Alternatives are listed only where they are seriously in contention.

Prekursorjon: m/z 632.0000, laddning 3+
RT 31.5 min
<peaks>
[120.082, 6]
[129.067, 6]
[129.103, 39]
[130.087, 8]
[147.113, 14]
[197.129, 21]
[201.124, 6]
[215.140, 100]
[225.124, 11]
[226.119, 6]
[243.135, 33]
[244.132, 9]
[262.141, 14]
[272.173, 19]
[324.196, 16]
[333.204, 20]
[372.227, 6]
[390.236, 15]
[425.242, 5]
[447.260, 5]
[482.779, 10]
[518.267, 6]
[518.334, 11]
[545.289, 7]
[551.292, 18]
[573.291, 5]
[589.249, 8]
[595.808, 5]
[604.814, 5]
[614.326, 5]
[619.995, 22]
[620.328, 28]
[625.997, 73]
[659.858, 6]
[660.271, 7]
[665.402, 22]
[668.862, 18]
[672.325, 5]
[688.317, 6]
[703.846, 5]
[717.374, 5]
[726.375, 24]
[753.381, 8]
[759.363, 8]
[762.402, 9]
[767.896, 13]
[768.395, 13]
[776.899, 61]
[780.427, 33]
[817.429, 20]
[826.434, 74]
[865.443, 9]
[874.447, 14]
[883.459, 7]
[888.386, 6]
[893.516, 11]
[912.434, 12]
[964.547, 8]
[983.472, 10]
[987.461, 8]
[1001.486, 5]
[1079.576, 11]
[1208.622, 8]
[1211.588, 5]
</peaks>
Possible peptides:
1. EIVTDKQ(+0.98)DALDFKKDK (prob. 99%)
Chemical formula: C83H136N20O30
Mass error: +2.7 ppm
Intensity explained: 81%
Protein: Cyclin-dependent kinase 12 (CDK12, Q9NYV4)
Protein positions: 791-806
Neutral mass: 1892.978 Da
Matched peaks: immonium F at 120.082, y1-H2O at 129.103, y1-NH3 at 130.087, y1 at 147.113, internal VT at 201.124, a2 at 215.140, b2-H2O at 225.124, b2 at 243.135, y2-H2O at 244.132, y2 at 262.141, b3-H2O at 324.196, y5(2+) at 333.204, y3-H2O at 372.227, y3 at 390.236, b4-H2O at 425.242, y7(2+) at 447.260, y8(2+) at 482.779, y13(3+) at 518.267, y4 at 518.334, y14(3+) at 551.292, y10-H2O(2+) at 595.808, y10(2+) at 604.814, p-H2O(3+) at 625.997, y11-H2O(2+) at 659.858, y5 at 665.402, y11(2+) at 668.862, y12-H2O(2+) at 717.374, y12(2+) at 726.375, y13-H2O(2+) at 767.896, y13-H2O(2+) 13C at 768.395, y13(2+) at 776.899, y6 at 780.427, y14-H2O(2+) at 817.429, y14(2+) at 826.434, b15-H2O(2+) at 865.443, b15(2+) at 874.447, y7 at 893.516, b8-H2O at 912.434, y8 at 964.547, b9-H2O at 983.472, b9 at 1001.486, y9 at 1079.576, y10 at 1208.622, b11-H2O at 1211.588

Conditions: The sample was taken from Homo sapiens. Enzyme used for proteolysis: trypsin. Tandem mass spectra were obtained by HCD.